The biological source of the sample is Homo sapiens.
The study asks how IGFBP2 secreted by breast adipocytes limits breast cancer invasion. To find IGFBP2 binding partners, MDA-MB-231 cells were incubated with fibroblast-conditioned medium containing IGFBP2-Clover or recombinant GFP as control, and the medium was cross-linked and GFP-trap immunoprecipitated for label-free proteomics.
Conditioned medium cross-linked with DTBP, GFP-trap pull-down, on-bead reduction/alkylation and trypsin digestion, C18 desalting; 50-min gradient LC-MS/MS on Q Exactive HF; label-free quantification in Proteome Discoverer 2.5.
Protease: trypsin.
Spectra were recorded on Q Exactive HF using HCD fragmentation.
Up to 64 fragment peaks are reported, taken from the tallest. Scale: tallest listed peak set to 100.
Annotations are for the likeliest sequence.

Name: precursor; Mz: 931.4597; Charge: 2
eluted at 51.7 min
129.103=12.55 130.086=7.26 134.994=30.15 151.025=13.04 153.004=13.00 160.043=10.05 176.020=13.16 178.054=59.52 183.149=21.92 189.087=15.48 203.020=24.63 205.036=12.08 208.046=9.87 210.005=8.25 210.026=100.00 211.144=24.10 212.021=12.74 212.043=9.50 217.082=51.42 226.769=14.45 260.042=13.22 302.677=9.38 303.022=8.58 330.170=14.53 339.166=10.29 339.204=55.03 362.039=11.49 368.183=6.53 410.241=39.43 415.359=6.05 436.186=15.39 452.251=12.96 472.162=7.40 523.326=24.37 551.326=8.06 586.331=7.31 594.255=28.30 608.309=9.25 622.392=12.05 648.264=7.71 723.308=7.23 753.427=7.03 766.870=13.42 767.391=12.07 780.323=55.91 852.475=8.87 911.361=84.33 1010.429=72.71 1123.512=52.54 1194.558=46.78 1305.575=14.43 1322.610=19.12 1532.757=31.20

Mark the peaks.
ion	m/z
y3	436.186
y5	594.255
y6	723.308
y7	780.323
y8	911.361
y9	1010.429
y10	1123.512
y11	1194.558
y12	1322.610
y14	1532.757
y14++	766.870
b2	217.082
b3	330.170
b8	852.475
y1-H2O	129.103
y1-NH3	130.086
y12-NH3	1305.575
a2	189.087
int. LP-CO	183.149
int. LP	211.144
int. PLQ	339.204
int. PLQA	410.241
int. PLQAL	523.326
int. PLQALV	622.392

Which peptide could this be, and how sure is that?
{"SELPLQALVMGEGTC[Carbamidomethyl]EK": "firm"}

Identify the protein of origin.
Insulin-like growth factor-binding protein 2 (IGFBP2, P18065), residues 117 to 133.

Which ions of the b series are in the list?
b2, b3 and b8.

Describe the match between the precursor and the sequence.
Theoretical m/z = 931.4553, thus error = +4.7 ppm.

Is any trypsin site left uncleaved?
Missed cleavages: none.